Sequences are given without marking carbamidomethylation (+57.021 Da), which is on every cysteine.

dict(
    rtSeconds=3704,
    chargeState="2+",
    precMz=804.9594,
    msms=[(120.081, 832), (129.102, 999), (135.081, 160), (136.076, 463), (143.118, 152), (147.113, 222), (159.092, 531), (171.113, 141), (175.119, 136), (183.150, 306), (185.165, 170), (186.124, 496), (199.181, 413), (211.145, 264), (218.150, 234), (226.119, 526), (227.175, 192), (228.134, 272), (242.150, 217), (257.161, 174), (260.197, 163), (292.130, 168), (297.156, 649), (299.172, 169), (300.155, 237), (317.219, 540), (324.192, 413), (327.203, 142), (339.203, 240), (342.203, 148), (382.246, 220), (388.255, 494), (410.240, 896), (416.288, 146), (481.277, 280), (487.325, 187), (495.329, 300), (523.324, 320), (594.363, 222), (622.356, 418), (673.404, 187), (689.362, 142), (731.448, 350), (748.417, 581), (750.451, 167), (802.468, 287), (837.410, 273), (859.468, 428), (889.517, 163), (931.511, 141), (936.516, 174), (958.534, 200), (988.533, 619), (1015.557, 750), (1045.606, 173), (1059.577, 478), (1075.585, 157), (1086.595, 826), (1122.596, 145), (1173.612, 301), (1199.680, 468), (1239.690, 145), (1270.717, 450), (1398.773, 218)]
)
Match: LPQALAGVGEWVAGKI
Posterior probability: 99%
Close rivals: -
Molecular formula: C75H121N19O20 | Calculated monoisotopic mass: 1607.9035 Da | Precursor error: +0.4 ppm | Backbone bonds with an ion: 13 of 15 | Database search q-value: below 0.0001 | Protein match: Alanine--tRNA ligase (alaS, Q0K823) | Neutral mass: 1607.904 Da | Residues whose order the peaks leave open: G9-E10, K15-I16
What each peak is:
* 410.240 = b4
* 1086.595 = y11
* 1015.557 = y10
* 297.156 = internal PQA
* 748.417 = y15²⁺
* 317.219 = y3
* 159.092 = imm. W
* 226.119 = internal PQ
* 186.124 = internal GK
* 388.255 = y4
* 1199.680 = y12
* 1270.717 = y13
* 859.468 = y8
* 523.324 = b5
* 183.150 = a2
* 495.329 = a5
* 481.277 = internal PQALA
* 228.134 = internal AGV
* 211.145 = b2
* 339.203 = b3
* 594.363 = b6
* 382.246 = a4
* 1398.773 = y14
* 242.150 = internal LAG
* 958.534 = y9
* 673.404 = y6
* 487.325 = y5
* 257.161 = internal AGK
* 936.516 = b10
* 750.451 = b8
* 260.197 = y2
* 143.118 = internal VA-CO
* 1122.596 = b11
* 171.113 = internal VA

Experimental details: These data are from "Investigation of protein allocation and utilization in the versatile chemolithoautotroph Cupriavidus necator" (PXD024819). Sample: Cupriavidus necator H16. Sample details: strain: H16 (DSM 428); genome: GCA_000009285.2; material: whole cells; setting: chemostat steady state; medium: minimal medium, ammonium limitation (fructose carbon source); dilution rate: 0.25 per hour. Protease for the digest: trypsin. Instrument and fragmentation method: Q Exactive HF, HCD.